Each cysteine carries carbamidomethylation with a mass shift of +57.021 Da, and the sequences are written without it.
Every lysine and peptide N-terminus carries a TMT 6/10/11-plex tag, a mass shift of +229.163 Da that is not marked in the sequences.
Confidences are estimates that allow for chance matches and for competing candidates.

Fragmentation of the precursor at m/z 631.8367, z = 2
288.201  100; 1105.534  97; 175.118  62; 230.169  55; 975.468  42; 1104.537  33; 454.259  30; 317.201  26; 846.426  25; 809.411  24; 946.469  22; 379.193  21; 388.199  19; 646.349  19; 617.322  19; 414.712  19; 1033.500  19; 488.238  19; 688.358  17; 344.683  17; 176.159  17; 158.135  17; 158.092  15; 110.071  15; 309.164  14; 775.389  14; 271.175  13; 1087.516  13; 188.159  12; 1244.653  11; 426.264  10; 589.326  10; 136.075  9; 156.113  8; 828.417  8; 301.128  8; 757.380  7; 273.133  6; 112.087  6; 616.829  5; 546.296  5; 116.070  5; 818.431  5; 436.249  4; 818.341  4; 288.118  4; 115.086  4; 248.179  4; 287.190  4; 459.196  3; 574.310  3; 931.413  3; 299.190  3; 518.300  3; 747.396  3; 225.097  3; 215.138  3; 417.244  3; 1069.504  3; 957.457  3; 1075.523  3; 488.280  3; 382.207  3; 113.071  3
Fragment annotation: 110.071 imm H, 112.087 imm R-NH3, 136.075 imm Y, 158.092 y(1)-NH3, 175.118 y(1), 230.169 cleaved tag, 271.175 y(2)-NH3, 273.133 HY-CO internal, 288.118 SAE internal, 288.201 y(2), 301.128 HY internal, 317.201 b(1), 344.683 b(4)^2+, 379.193 b(5)-H2O^2+, 388.199 b(5)^2+, 414.712 b(6)-H2O^2+, 417.244 y(3), 426.264 a(2), 436.249 b(2)-H2O, 454.259 b(2), 459.196 HYAS internal, 488.238 b(7)^2+, 488.280 y(4), 589.326 a(3), 617.322 b(3), 646.349 y(6), 688.358 b(4), 747.396 a(5), 757.380 b(5)-H2O, 775.389 b(5), 809.411 y(7), 818.431 a(6), 828.417 b(6)-H2O, 846.426 b(6), 946.469 y(8), 957.457 b(7)-H2O, 975.468 b(7)
Suggested sequence: SHYASAEIR (99%)
PTMs: only the fixed ones; Chemical formula: C52[13C]4H88N15[15N]O17; Calculated monoisotopic mass: 1261.6618 Da; Precursor mass error: -2.3 ppm; Matched intensity: 70%; Backbone bonds with an ion: 8 of 8; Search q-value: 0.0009; Protein match: Spectrin beta chain (NEMVEDRAFT_v1g165235, A7S1C0)

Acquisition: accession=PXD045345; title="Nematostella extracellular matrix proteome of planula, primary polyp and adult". organism=Nematostella vectensis. Sample conditions: material: decellularized mesoglea (extracellular matrix). Digestion: trypsin. Instrument of acquisition: Q Exactive.